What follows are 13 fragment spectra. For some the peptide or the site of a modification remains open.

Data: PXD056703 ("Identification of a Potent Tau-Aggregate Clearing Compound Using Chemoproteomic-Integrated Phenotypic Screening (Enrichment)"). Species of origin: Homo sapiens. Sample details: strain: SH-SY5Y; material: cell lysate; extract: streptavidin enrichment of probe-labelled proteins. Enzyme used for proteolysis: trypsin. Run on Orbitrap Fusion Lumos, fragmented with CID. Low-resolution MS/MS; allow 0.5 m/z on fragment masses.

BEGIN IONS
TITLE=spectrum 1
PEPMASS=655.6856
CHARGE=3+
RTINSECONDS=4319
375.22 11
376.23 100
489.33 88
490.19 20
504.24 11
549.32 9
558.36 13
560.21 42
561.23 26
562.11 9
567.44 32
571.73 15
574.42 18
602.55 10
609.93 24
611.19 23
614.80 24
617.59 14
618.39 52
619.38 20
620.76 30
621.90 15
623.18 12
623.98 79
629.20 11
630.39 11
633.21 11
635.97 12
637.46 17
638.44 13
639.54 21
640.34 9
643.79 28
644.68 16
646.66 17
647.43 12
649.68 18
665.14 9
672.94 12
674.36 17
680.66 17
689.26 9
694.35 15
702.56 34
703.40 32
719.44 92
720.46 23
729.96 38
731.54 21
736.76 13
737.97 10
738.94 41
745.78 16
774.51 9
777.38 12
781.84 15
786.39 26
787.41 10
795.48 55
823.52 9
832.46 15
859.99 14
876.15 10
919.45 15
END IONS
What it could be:
#1 VDSDK(+229.16)EDDITELK(+229.16) | confident, 99%
Calculated mass: 1964.0356 Da | Share of listed intensity explained: 46% | From protein: Rap1 GTPase-GDP dissociation stimulator 1 (RAP1GDS1, P52306) | Protein positions: 278-290 | Order not shown by the fragments: V1-D2, S3-K5, E6-D8
Fragment matches: 376.23 y1 | 489.33 y2 | 490.19 y2+i | 567.44 b8²⁺ | 618.39 y3 | 619.38 y3+i | 623.98 b9²⁺ | 674.36 b10²⁺ | 719.44 y4 | 720.46 y4+i | 729.96 b11-H2O²⁺ | 738.94 b11²⁺ | 774.51 b5 | 795.48 b12²⁺ | 832.46 y5 or y10²⁺ | 876.15 y11²⁺

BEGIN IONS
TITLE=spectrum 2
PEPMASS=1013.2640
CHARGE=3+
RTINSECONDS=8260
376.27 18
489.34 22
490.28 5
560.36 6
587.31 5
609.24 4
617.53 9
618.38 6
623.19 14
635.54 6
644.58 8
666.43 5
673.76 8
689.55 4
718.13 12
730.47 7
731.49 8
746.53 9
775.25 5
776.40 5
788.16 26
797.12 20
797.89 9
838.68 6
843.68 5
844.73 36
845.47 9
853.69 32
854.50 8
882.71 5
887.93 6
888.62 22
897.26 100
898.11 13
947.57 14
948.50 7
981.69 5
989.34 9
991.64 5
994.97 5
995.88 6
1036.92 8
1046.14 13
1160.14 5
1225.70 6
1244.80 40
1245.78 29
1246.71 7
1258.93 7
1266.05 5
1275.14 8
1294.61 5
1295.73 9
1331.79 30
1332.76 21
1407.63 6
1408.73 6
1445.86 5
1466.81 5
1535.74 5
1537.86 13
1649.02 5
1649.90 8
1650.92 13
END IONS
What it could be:
#1 (+229.16)-K(+229.16)PAFNLSAFGTLSPSLGNSSILK(+229.16) with an M+1 precursor | fairly confident, 95%
Calculated mass: 3035.7628 Da | Share of listed intensity explained: 63% | From protein: Nuclear pore complex protein Nup153 (NUP153, P49790) | Protein positions: 228-250 | Order not shown by the fragments: P2-A8, P14-S15, G17-S19, S20-I21
Fragment matches: 376.27 y1 | 489.34 y2 | 490.28 y2+i | 587.31 b1 | 623.19 y10²⁺ | 644.58 b8²⁺ | 689.55 y4 | 718.13 b9²⁺ | 746.53 b10²⁺ | 788.16 b11-H2O²⁺ | 797.12 b11²⁺ | 844.73 b12-H2O²⁺ | 853.69 b12²⁺ | 897.26 b13²⁺ | 947.57 y7 | 948.50 y7+i | 989.34 b15²⁺ | 1036.92 b16-H2O²⁺ or b16-NH3²⁺ | 1225.70 y22²⁺ | 1244.80 y10 | 1245.78 y10+i | 1275.14 b21²⁺ | 1331.79 y11 | 1332.76 y11+i

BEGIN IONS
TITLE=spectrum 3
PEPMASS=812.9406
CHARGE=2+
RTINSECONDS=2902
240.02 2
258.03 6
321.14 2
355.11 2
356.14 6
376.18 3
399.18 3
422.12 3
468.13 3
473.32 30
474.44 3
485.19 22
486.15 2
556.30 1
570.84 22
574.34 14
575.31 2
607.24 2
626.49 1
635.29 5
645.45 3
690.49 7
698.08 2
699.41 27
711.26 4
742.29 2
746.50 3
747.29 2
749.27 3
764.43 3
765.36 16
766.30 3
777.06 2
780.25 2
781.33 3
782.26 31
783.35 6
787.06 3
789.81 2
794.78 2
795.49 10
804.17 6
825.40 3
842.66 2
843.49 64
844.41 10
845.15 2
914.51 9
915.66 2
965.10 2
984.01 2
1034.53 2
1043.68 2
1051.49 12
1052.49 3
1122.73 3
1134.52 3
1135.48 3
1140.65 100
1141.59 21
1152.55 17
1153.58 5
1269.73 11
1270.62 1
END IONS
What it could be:
#1 NIQEPEAPTATPK(+229.16) | confident, 99%
Calculated mass: 1623.8671 Da | Share of listed intensity explained: 86% | From protein: Kinesin-like protein KIF26B (KIF26B, Q2KJY2) | Protein positions: 1403-1415 | Order not shown by the fragments: N1-I2, P5-E6
Fragment matches: 356.14 b3 | 376.18 y1 | 468.13 b4-NH3 | 473.32 y2 | 474.44 y2+i | 485.19 b4 | 486.15 b4+i | 570.84 y9²⁺ | 574.34 y3 | 575.31 y3+i | 635.29 y10²⁺ | 645.45 y4 | 699.41 y11²⁺ | 711.26 b6 | 746.50 y5 | 764.43 b7-H2O | 765.36 b7-NH3 | 766.30 b7-NH3+i | 782.26 b7 | 783.35 b7+i | 825.40 y6-H2O | 843.49 y6 | 844.41 y6+i | 914.51 y7 | 915.66 y7+i | 1051.49 b10 | 1052.49 b10+i | 1122.73 y9-H2O | 1134.52 b11-H2O | 1140.65 y9 | 1141.59 y9+i | 1152.55 b11 | 1153.58 b11+i | 1269.73 y10 | 1270.62 y10+i

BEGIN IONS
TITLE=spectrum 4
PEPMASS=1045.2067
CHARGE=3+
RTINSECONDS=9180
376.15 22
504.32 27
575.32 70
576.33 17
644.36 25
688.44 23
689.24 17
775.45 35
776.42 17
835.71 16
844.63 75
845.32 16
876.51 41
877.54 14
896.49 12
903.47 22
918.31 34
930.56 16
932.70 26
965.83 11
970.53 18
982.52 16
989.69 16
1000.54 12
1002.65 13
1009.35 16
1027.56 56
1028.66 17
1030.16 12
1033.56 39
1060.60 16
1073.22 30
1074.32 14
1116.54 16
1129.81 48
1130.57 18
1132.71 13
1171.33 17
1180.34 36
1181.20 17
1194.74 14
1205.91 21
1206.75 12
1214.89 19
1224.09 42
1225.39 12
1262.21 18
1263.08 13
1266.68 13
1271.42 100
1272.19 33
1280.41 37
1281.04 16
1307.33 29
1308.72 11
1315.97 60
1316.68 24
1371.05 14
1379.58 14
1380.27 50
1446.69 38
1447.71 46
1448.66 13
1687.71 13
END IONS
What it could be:
#1 TLEEGHDFIQEFPGSPAFAALTSIAQK(+229.16) | fairly confident, 90%
Calculated mass: 3132.5971 Da | Share of listed intensity explained: 43% | From protein: Cytosolic Fe-S cluster assembly factor NUBP2 (NUBP2, Q9Y5Y2) | Protein positions: 235-261 | Order not shown by the fragments: T1-Q10, F12-S15, P16-A19
Fragment matches: 376.15 y1 | 504.32 y2 | 575.32 y3 | 576.33 y3+i | 688.44 y4 | 775.45 y5 | 776.42 y5+i | 844.63 y15²⁺ or b15²⁺ | 876.51 y6 | 877.54 y6+i | 918.31 y16²⁺ | 982.52 y17²⁺ | 989.69 y7 | 1060.60 y8 | 1073.22 b20²⁺ | 1129.81 b21²⁺ | 1180.34 b22²⁺ | 1280.41 b24²⁺ | 1315.97 b25²⁺ | 1379.58 b26²⁺ | 1446.69 b12 or y12 | 1687.71 b15

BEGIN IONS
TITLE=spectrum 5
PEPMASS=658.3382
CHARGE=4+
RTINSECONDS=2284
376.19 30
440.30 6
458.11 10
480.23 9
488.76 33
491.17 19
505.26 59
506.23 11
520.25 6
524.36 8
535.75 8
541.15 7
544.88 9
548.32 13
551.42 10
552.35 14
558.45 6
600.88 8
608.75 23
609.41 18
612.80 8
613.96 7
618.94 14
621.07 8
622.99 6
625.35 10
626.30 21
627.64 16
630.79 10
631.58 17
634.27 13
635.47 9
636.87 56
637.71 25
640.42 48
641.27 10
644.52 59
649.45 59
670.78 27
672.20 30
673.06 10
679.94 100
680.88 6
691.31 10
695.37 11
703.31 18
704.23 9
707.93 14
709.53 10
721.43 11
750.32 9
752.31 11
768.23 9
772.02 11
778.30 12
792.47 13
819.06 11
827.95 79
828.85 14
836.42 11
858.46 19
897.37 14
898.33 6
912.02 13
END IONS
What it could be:
#1 K(+229.16)GEGDAATEQAAPQAPASSEEK(+229.16) | fairly confident, 95%
Calculated mass: 2629.3237 Da | Share of listed intensity explained: 48% | From protein: Neuromodulin (GAP43, P17677) | Protein positions: 113-134 | Order not shown by the fragments: K1-A7, P13-Q14
Fragment matches: 376.19 y1 | 440.30 y6²⁺ | 488.76 y7²⁺ | 505.26 y2 | 506.23 y2+i | 544.88 b9²⁺ | 634.27 y3 | 636.87 y10²⁺ | 644.52 b11²⁺ | 672.20 y11²⁺ | 679.94 b12²⁺ | 707.93 y12²⁺ | 721.43 y4 | 772.02 y13²⁺ | 792.47 b14²⁺ | 827.95 b15²⁺ | 836.42 y14²⁺ | 858.46 b7 | 912.02 b17²⁺

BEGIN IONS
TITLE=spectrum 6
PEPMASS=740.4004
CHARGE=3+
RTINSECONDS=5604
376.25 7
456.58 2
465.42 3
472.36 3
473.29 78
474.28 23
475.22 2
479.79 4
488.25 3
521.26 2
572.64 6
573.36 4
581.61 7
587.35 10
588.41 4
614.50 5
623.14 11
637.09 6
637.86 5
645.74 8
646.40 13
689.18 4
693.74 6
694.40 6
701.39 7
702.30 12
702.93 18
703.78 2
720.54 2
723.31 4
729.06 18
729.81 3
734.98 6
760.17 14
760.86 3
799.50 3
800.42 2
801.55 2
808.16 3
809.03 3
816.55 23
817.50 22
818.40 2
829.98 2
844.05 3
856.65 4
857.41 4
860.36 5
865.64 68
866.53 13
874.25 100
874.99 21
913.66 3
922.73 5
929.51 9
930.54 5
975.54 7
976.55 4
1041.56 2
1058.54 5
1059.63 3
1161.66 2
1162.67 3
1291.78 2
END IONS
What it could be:
#1 K(+229.16)GFNEGLWEIDNNPK(+229.16) | leaning, 80%
#2 (+229.16)-KGFNEGLWEIDNNPK(+229.16) | doubtful, 15%
From protein: PC4 and SFRS1-interacting protein (PSIP1, O75475) | Protein positions: 75-89
Fragment matches (top candidate): 376.25 y1 | 473.29 y2 | 474.28 y2+i | 488.25 b7²⁺ | 587.35 y3 | 588.41 y3+i | 623.14 y8²⁺ | 645.74 b9²⁺ | 701.39 y4 | 702.30 b10²⁺ | 760.17 b11²⁺ | 816.55 y5 | 874.25 b13²⁺ | 929.51 y6 | 930.54 y6+i | 975.54 b7 | 976.55 b7+i | 1041.56 y7-NH3 | 1058.54 y7 | 1059.63 y7+i | 1161.66 b8

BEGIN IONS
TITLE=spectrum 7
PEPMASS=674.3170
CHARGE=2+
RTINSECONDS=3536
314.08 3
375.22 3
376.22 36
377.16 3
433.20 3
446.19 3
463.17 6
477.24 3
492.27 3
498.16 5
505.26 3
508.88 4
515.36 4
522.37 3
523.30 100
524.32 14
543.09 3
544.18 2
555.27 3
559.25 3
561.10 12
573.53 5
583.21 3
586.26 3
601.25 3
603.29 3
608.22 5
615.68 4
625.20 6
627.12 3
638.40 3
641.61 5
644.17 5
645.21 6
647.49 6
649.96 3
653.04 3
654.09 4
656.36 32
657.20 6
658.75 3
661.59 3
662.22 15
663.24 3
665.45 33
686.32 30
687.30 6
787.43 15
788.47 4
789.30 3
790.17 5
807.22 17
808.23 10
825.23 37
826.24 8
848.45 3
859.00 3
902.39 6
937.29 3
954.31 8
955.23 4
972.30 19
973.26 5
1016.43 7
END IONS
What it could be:
#1 DSENDTYFK(+229.16) | confident, 99%
Calculated mass: 1346.6193 Da | Share of listed intensity explained: 70% | From protein: Nesprin-2 (SYNE2, Q8WXH0) | Protein positions: 319-327 | Order not shown by the fragments: D1-E3
Fragment matches: 314.08 b3-H2O | 376.22 y1 | 377.16 y1+i | 446.19 b4 | 505.26 y2-H2O | 523.30 y2 | 524.32 y2+i | 543.09 b5-H2O | 561.10 b5 | 644.17 b6-H2O | 645.21 b6-NH3 | 662.22 b6 | 663.24 b6+i | 665.45 p-H2O²⁺ | 686.32 y3 | 687.30 y3+i | 787.43 y4 | 788.47 y4+i | 807.22 b7-H2O | 825.23 b7 | 826.24 b7+i | 902.39 y5 | 954.31 b8-H2O | 972.30 b8 | 973.26 b8+i | 1016.43 y6

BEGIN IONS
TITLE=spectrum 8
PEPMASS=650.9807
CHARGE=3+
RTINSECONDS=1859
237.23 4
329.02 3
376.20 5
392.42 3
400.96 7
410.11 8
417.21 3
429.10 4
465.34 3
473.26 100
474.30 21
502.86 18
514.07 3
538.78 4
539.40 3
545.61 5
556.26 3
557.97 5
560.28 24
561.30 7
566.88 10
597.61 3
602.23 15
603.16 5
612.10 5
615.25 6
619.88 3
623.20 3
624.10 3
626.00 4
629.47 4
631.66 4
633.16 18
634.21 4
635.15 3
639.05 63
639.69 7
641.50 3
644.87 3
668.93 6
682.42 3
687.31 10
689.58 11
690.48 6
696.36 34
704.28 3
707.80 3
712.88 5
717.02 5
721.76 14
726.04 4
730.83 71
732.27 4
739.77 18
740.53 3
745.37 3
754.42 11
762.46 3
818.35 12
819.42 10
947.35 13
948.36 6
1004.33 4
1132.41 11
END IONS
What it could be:
#1 (+229.16)-GDEASEEGQN(+0.98)GSSPK(+229.16) | fairly confident, 95%
Calculated mass: 1949.9220 Da | Share of listed intensity explained: 57% | From protein: Alpha-adducin (ADD1, P35611) | Protein positions: 453-467 | Order not shown by the fragments: G1-A4, E7-G8, G11-S12
Fragment matches: 376.20 y1 | 410.11 y6²⁺ or b6²⁺ | 473.26 y2 | 502.86 y8²⁺ or b8²⁺ | 560.28 y3 | 561.30 y3+i | 566.88 b9²⁺ | 602.23 b4 | 603.16 b4+i | 631.66 y10²⁺ | 687.31 y5-NH3 or b12-H2O²⁺ | 696.36 b12²⁺ | 704.28 y5 | 730.83 b13-H2O²⁺ | 739.77 b13²⁺ | 818.35 b6 | 819.42 y6 | 947.35 b7 or y7 | 1004.33 b8 | 1132.41 b9

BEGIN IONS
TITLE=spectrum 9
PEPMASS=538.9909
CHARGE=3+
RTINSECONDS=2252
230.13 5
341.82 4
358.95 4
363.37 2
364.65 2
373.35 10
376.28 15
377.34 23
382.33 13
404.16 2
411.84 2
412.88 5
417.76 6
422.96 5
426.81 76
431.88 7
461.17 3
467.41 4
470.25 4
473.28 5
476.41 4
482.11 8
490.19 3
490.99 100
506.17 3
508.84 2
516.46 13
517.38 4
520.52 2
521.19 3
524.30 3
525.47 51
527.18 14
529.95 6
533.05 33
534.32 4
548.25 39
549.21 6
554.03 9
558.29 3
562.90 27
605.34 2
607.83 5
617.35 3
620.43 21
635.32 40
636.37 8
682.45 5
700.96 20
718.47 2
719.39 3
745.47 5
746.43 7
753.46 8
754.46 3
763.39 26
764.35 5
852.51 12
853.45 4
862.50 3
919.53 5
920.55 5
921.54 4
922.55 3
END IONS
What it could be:
#1 K(+229.16)GPGLAVQSGDK(+229.16) | tentative, 55%
#2 (+229.16)-KGPGLAVQSGDK(+229.16) | tentative, 40%
From protein: RNA-binding protein 14 (RBM14, Q96PK6) | Protein positions: 153-164
Fragment matches (top candidate): 376.28 y1 | 377.34 b6²⁺ | 382.33 y5²⁺ | 426.81 b7²⁺ | 431.88 y6²⁺ | 467.41 y7²⁺ | 473.28 y2-H2O | 490.99 b8²⁺ | 525.47 b9-H2O²⁺ | 533.05 p-H2O³⁺ | 534.32 b9²⁺ | 548.25 y3 | 549.21 y3+i | 554.03 b10-H2O²⁺ | 562.90 b10²⁺ | 617.35 y4-H2O | 620.43 b11²⁺ or y11-H2O²⁺ | 635.32 y4 | 636.37 y4+i | 682.45 b5 | 753.46 b6 | 754.46 b6+i | 763.39 y5 | 764.35 y5+i | 852.51 b7 | 853.45 b7+i | 862.50 y6

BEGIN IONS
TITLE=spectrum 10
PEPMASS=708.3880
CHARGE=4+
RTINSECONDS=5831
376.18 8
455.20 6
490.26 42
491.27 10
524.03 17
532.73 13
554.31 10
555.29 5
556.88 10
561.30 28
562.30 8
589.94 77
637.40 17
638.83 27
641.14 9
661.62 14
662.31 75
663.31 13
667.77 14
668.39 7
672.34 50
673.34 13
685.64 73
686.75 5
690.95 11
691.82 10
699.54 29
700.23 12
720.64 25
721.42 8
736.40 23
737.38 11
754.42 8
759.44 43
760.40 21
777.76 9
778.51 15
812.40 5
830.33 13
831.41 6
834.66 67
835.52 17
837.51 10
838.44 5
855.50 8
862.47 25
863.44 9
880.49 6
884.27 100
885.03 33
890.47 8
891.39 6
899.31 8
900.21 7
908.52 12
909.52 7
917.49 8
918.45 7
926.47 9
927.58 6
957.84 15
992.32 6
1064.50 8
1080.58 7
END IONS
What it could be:
#1 K(+229.16)VTSVVFHPSQDLVFSASPDATIR | fairly confident, 85%
Calculated mass: 2829.5228 Da | Share of listed intensity explained: 40% | From protein: Pre-mRNA-processing factor 19 (PRPF19, Q9UMS4) | Protein positions: 266-289 | Order not shown by the fragments: K1-L13, P19-R24
Fragment matches: 532.73 y10²⁺ | 556.88 b13³⁺ | 589.94 b14³⁺ | 638.83 y12²⁺ or b15³⁺ | 672.34 y6 | 673.34 y6+i | 720.64 b11²⁺ or b18³⁺ | 759.44 y7 | 812.40 y8-H2O | 830.33 y8 | 831.41 y8+i | 834.66 b13²⁺ | 884.27 b14²⁺ | 917.49 y9 | 957.84 b15²⁺ | 1064.50 y10

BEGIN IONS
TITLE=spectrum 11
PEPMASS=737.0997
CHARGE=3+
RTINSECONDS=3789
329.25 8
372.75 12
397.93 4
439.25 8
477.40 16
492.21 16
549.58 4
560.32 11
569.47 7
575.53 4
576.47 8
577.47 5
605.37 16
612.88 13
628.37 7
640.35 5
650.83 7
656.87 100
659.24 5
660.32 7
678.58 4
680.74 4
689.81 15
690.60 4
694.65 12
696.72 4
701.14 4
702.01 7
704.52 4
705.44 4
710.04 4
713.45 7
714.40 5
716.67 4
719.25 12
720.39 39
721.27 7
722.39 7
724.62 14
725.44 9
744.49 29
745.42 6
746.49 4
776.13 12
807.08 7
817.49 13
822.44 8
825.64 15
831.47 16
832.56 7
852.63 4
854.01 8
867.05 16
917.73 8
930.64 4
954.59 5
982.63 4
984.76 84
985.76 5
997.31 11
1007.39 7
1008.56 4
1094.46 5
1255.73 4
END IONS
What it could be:
#1 IQPEEK(+229.16)PVEVSPAVTK(+229.16) | confident, 99%
Calculated mass: 2208.2771 Da | Share of listed intensity explained: 52% | From protein: Spartin (SPART, Q8N0X7) | Protein positions: 460-475 | Order not shown by the fragments: I1-Q2, P3-E5, P7-E9, P12-A13
Fragment matches: 372.75 y5²⁺ | 477.40 y2 | 576.47 y3 | 628.37 y10²⁺ | 640.35 b9²⁺ | 656.87 y14³⁺ | 689.81 b10²⁺ | 724.62 b11-H2O²⁺ | 744.49 y5 | 745.42 y5+i | 807.08 y11²⁺ | 817.49 b13²⁺ | 831.47 y6 | 832.56 y6+i | 867.05 b14²⁺ | 917.73 b15²⁺ | 930.64 y7 | 954.59 b6 | 984.76 y14²⁺ | 1255.73 y10

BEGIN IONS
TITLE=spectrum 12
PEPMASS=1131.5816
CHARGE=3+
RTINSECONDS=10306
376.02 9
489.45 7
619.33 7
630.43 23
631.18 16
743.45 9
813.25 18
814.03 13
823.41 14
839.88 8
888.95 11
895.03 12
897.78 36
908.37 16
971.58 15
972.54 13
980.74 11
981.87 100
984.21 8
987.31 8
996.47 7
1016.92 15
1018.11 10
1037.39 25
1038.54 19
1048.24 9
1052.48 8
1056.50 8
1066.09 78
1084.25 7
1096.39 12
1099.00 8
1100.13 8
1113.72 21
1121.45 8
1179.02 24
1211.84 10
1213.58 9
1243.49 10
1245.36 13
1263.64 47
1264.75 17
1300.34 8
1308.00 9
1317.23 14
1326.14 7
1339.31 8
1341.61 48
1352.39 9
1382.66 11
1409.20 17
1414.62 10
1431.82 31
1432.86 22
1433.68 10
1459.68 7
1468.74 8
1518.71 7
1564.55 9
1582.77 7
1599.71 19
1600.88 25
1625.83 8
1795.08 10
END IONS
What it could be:
#1 (+229.16)-EFLAAM(+15.99)EPEPAPAPAPEEWLDILGN(+0.98)GLLR | tentative, 40%
Fragment matches: 619.33 b3 | 630.43 y6 | 743.45 y7 | 897.78 y16²⁺ | 908.37 b6 | 971.58 y9 | 981.87 y18²⁺ | 1016.92 y19²⁺ | 1037.39 b7 | 1038.54 b7+i | 1056.50 y20-H2O²⁺ | 1179.02 y22²⁺ | 1211.84 b20²⁺ | 1243.49 y23²⁺ | 1263.64 b9 | 1264.75 b9+i | 1326.14 b22²⁺ | 1352.39 y25²⁺ | 1382.66 y12-NH3 or b23²⁺ | 1431.82 b11 | 1432.86 b11+i | 1582.77 b13-NH3 | 1599.71 b13 | 1600.88 b28-H2O²⁺ | 1625.83 y14

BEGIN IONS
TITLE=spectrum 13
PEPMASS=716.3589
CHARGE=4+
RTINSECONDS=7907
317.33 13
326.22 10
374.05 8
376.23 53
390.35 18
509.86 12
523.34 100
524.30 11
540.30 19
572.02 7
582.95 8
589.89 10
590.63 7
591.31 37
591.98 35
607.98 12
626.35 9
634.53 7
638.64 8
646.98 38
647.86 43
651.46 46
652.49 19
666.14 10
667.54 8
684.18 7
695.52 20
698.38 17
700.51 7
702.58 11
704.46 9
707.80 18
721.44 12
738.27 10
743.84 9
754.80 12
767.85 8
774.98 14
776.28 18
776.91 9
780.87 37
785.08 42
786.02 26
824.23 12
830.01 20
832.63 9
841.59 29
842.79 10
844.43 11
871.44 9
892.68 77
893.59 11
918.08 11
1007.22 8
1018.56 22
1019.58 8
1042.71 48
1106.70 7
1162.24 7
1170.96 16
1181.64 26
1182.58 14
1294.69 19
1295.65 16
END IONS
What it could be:
#1 LPSTGEGTQFYLFENVDNAQQFK(+229.16) | confident, 99%
Calculated mass: 2861.4075 Da | Share of listed intensity explained: 62% | From protein: Heme oxygenase 2 (HMOX2, P30519) | Protein positions: 177-199 | Order not shown by the fragments: L1-Q9, D17-N18
Fragment matches: 326.22 y3²⁺ | 376.23 y1 | 390.35 y4²⁺ | 523.34 y2 | 524.30 y2+i | 540.30 y7²⁺ | 589.89 y8²⁺ | 591.31 b11²⁺ | 634.53 y3-NH3 | 646.98 y9²⁺ | 647.86 b12²⁺ | 651.46 y3 | 652.49 y3+i | 721.44 b13²⁺ | 785.08 y11²⁺ | 832.63 y12-H2O²⁺ or y5-H2O | 841.59 y12²⁺ | 871.44 b9 | 892.68 b16²⁺ | 1007.22 b18²⁺ | 1018.56 b10 | 1019.58 b10+i | 1042.71 b19²⁺ | 1106.70 b20²⁺ | 1181.64 b11 | 1182.58 b11+i | 1294.69 b12 | 1295.65 b12+i